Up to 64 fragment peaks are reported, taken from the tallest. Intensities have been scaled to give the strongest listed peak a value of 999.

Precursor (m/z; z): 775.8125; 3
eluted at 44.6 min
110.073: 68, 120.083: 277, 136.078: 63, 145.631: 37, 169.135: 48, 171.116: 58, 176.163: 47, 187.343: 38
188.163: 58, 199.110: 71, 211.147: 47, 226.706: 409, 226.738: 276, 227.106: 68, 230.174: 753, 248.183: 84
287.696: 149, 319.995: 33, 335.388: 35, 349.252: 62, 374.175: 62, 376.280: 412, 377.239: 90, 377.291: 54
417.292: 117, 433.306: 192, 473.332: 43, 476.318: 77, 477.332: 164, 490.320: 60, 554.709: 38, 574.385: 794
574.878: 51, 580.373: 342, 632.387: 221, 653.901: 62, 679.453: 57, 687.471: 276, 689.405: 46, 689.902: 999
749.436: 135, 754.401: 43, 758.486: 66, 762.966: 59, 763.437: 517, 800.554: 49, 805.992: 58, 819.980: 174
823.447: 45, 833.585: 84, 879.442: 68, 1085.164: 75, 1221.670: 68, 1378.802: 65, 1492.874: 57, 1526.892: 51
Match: (tmt)-FVK(tmt)PAFDDFILPTK(tmt)
Conf.: confident
PTMs: a TMT 6/10/11-plex tag on the N-terminus, a TMT 6/10/11-plex tag on K3 and a TMT 6/10/11-plex tag on K14; Formula: C105[13C]12H180N19[15N]3O26; Calculated monoisotopic mass: 2324.3753 Da; Precursor error: +17.4 ppm; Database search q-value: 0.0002; Protein match: Uridine kinase-like protein 4 (UKL4, O65583); Location: 207-220; Neutral mass: 2324.416 Da
Assignments:
120.083 → Imm-F
171.116 → PT-CO internal
199.110 → PT internal
211.147 → LP internal
230.174 → cleaved tag
287.696 → y3++
349.252 → a1
376.280 → y1
377.239 → b1
417.292 → b3++
476.318 → b2
477.332 → y2
574.385 → y3
574.878 → b6++
632.387 → b7++
687.471 → y4
689.405 → y10-H2O++
689.902 → b8++
763.437 → b9++
800.554 → y5
819.980 → b10++
833.585 → b3
1378.802 → b8

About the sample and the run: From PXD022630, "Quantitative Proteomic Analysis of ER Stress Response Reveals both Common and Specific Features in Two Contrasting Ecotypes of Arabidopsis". This one is from Arabidopsis thaliana. Proteins were cut into peptides with trypsin. Precursors were fragmented using HCD; instrument: Q Exactive.